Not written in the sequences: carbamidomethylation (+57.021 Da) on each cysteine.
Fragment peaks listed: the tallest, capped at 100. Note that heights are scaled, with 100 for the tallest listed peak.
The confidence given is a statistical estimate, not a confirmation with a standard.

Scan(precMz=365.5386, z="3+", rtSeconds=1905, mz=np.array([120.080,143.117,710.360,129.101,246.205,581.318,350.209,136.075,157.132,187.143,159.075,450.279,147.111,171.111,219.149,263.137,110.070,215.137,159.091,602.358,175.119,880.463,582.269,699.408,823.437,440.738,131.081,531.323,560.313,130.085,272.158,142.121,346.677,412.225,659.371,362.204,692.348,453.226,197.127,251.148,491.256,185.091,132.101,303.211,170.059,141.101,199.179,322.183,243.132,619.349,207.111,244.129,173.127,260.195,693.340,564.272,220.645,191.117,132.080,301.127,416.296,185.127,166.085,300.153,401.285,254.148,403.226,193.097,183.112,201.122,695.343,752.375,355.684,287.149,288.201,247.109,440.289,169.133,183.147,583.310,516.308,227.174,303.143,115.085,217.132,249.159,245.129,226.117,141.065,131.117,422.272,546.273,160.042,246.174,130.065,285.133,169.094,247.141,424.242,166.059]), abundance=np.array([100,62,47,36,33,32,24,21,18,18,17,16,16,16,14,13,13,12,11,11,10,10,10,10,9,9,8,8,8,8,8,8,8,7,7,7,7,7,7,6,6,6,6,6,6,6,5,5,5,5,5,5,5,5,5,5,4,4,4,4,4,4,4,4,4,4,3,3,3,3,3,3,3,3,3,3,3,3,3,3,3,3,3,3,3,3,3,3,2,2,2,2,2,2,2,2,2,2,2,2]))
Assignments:
147.11 y1 +K
303.21 y2 +R
450.28 y3 +F
581.32 y4 +M
710.36 y5 +E
355.68 y5++
823.44 y6 +L
412.23 y6++
880.46 y7 +G
440.74 y7++
491.26 y8++ +T
215.14 b2 +IT
272.16 b3 +G
129.10 y1-H2O
130.09 y1-NH3
217.13 y3-NH3++
692.35 y5-H2O
346.68 y5-H2O++
197.13 b2-H2O
254.15 b3-H2O
187.14 a2
300.15 int(GLE)
120.08 imm(F)
Putative peptide: ITGLEMFRK [0.99]
Mods: none
Molecular formula: C49H83N13O13S
Cleavages seen: 8 of 8
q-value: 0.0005
Peptide ends: one end was not made by the enzyme

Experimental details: Ex vivo fecal microbiota cultured with drugs; proteins trypsin-digested; label-free nanoLC-MS/MS on C18 tip column, 1 h gradient, Orbitrap Exploris 480, DDA top-15 HCD. Sample conditions: organism: human gut metagenome; material: feces (ex vivo cultured gut microbiota). Cleavage enzyme: trypsin. These are HCD spectra acquired on Orbitrap Exploris 480.